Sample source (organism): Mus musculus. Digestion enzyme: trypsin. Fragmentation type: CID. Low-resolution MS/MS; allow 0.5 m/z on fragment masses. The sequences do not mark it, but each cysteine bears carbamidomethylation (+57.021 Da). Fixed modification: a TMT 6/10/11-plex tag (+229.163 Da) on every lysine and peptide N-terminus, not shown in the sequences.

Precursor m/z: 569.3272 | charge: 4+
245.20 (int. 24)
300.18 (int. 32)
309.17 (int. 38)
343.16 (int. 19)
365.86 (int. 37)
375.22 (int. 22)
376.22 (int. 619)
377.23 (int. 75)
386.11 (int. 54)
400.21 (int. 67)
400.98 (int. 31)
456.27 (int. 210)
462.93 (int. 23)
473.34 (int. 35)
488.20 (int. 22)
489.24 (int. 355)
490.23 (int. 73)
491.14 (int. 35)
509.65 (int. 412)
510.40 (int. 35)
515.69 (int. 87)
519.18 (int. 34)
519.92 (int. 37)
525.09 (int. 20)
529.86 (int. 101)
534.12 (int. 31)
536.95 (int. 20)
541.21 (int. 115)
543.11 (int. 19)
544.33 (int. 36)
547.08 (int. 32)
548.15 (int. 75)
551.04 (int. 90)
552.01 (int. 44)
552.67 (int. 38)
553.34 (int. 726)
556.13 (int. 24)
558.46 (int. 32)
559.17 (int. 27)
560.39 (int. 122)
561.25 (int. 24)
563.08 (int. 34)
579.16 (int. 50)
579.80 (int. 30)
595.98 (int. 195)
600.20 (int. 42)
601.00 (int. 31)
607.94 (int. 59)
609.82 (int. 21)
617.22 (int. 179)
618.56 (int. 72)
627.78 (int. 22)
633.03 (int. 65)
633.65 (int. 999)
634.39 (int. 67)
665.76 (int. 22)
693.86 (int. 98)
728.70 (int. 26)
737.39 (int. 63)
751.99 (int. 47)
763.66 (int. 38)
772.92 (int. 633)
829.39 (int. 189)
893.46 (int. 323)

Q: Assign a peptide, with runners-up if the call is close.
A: SGDREALELWSALQLK
Conf.: 0.99
Close rivals: none in contention

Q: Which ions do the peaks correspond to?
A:
y1+: 376.22
y1+ iso1: 377.23
y2+ or b3+: 489.24
y13+++: 595.98
y3+: 617.22
b10++: 693.86
b12++: 772.92
b13++: 829.39
y13++ or b14++: 893.46